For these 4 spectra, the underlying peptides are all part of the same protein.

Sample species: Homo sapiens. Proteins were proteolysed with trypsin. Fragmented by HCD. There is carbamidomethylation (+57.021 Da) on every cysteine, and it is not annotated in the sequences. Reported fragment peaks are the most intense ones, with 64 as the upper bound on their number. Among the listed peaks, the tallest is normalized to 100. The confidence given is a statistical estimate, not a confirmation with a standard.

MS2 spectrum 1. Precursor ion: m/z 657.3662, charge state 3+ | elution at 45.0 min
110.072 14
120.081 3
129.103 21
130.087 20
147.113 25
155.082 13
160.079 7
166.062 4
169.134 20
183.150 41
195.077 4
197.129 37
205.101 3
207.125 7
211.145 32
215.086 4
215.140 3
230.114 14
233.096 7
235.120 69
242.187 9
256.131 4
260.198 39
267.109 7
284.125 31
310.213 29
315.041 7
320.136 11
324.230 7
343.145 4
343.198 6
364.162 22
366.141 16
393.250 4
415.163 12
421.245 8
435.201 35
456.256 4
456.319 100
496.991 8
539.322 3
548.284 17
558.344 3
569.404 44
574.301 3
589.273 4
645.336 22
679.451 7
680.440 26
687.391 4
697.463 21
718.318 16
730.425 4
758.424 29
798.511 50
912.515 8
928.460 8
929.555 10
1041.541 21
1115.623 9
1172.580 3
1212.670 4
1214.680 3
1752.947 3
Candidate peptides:
1. LPIPHQ(+0.98)APGEMTQLPVIK (99%)
Identified fragments:
- Imm-H, 110.072
- y1-H2O, 129.103
- y1-NH3, 130.087
- y1, 147.113
- int(PG), 155.082
- int(PV-CO), 169.134
- a2, 183.150
- int(PV), 197.129
- int(MT-CO), 205.101
- int(PH-CO), 207.125
- b2, 211.145
- int(MT-H2O), 215.086
- int(TQ), 230.114
- int(MT), 233.096
- int(PH), 235.120
- y2-H2O, 242.187
- y2, 260.198
- int(HQ(+0.98)), 267.109
- int(PGE), 284.125
- int(LPV), 310.213
- b3, 324.230
- int(TQL), 343.198
- int(PHQ(+0.98)), 364.162
- int(PGEM), 415.163
- int(PHQ(+0.98)A), 435.201
- y4, 456.319
- b5, 558.344
- y5, 569.404
- int(PIPHQ(+0.98)), 574.301
- int(PHQ(+0.98)APG), 589.273
- int(PIPHQ(+0.98)A), 645.336
- y6-NH3, 680.440
- b6, 687.391
- y6, 697.463
- a7, 730.425
- b7, 758.424
- y7, 798.511
- y8, 929.555
- b10, 1041.541
- y10, 1115.623
- b11, 1172.580
- y11, 1212.670

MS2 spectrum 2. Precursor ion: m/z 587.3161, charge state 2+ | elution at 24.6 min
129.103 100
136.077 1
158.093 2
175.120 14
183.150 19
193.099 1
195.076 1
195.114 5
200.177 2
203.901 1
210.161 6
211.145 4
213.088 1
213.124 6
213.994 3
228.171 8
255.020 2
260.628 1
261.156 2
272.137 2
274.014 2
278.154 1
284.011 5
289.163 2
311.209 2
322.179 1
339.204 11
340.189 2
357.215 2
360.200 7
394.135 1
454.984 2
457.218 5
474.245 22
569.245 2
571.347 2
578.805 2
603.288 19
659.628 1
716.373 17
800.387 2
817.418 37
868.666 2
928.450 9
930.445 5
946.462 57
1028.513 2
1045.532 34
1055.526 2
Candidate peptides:
1. KVETLENANR (99%)
Identified fragments:
- y1-NH3, 158.093
- y1, 175.120
- a2, 200.177
- b2-H2O, 210.161
- b2-NH3, 211.145
- b2, 228.171
- y2-NH3, 272.137
- y2, 289.163
- b3-H2O, 339.204
- b3-NH3, 340.189
- b3, 357.215
- y3, 360.200
- y4-NH3, 457.218
- y4, 474.245
- b5, 571.347
- prec-NH3++, 578.805
- y5, 603.288
- y6, 716.373
- y7-NH3, 800.387
- y7, 817.418
- y8-H2O, 928.450
- y8, 946.462
- y9-NH3, 1028.513
- y9, 1045.532

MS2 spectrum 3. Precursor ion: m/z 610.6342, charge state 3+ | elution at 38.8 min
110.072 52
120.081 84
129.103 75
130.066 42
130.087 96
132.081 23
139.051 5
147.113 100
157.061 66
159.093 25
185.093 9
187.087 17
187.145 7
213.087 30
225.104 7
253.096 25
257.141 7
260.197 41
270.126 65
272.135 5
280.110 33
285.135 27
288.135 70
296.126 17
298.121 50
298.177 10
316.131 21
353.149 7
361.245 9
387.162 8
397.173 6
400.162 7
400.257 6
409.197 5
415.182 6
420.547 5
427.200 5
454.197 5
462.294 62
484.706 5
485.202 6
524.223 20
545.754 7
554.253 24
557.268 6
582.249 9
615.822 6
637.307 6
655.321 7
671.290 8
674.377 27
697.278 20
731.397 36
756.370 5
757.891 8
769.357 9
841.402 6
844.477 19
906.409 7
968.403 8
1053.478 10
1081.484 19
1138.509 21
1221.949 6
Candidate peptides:
1. EWFHDRDLGPN(+0.98)TTIK (99%)
Identified fragments:
- Imm-H, 110.072
- Imm-F, 120.081
- y1-H2O, 129.103
- y1-NH3, 130.087
- y1, 147.113
- Imm-W, 159.093
- int(PN(+0.98)-CO), 185.093
- int(PN(+0.98)), 213.087
- int(HD), 253.096
- int(FH-CO), 257.141
- y2, 260.197
- int(DR), 272.135
- int(FH), 285.135
- a2, 288.135
- b2-H2O, 298.121
- b2, 316.131
- y3, 361.245
- int(DRD), 387.162
- int(FHD), 400.162
- int(HDR), 409.197
- int(PN(+0.98)TT), 415.182
- y4, 462.294
- b7-H2O++, 484.706
- b7-NH3++, 485.202
- int(HDRD), 524.223
- b4-H2O, 582.249
- y11++, 615.822
- y6, 674.377
- b5-H2O, 697.278
- y7, 731.397
- y13++, 757.891
- y8, 844.477
- b7-H2O, 968.403
- b8-H2O, 1081.484
- b9-H2O, 1138.509

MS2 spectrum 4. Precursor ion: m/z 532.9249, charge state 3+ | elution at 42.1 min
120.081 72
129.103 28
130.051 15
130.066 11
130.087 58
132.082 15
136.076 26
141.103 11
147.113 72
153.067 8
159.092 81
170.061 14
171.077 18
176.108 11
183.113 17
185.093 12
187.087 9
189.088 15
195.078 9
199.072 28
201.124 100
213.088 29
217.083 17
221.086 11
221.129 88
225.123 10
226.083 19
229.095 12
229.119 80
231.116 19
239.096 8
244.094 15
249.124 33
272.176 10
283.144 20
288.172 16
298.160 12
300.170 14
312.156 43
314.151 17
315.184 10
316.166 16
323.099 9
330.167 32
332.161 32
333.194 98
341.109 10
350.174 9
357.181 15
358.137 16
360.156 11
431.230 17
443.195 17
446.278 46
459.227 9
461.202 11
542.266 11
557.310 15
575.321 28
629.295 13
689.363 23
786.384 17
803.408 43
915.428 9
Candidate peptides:
1. VETFTSENNELWK (99%)
Identified fragments:
- Imm-F, 120.081
- y1-H2O, 129.103
- y1-NH3, 130.087
- y1, 147.113
- Imm-W, 159.092
- int(TS-H2O), 171.077
- int(TS), 189.088
- int(SE-H2O), 199.072
- a2, 201.124
- int(SE), 217.083
- int(TF-CO), 221.129
- int(EN-H2O), 226.083
- int(NN), 229.095
- b2, 229.119
- int(TF-H2O), 231.116
- int(EN), 244.094
- int(TF), 249.124
- int(LW-CO), 272.176
- int(LW), 300.170
- b3-H2O, 312.156
- y2-H2O, 315.184
- y2-NH3, 316.166
- b3, 330.167
- int(TFT-H2O), 332.161
- y2, 333.194
- int(TFT), 350.174
- int(NEL), 357.181
- int(ENN), 358.137
- y3, 446.278
- b4-H2O, 459.227
- y4-H2O, 557.310
- y4, 575.321
- y5, 689.363
- y6-NH3, 786.384
- y6, 803.408
- y7-NH3, 915.428

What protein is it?
Cyclic AMP-responsive element-binding protein 3-like protein 1 (CREB3L1, Q96BA8).

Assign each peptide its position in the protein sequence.
LPIPHQAPGEMTQLPVIK (167-184), VETFTSENNELWK (322-334), KVETLENANR (335-344), EWFHDRDLGPNTTIK (503-517).

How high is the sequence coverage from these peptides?
11%, that is 56 of 519 residues.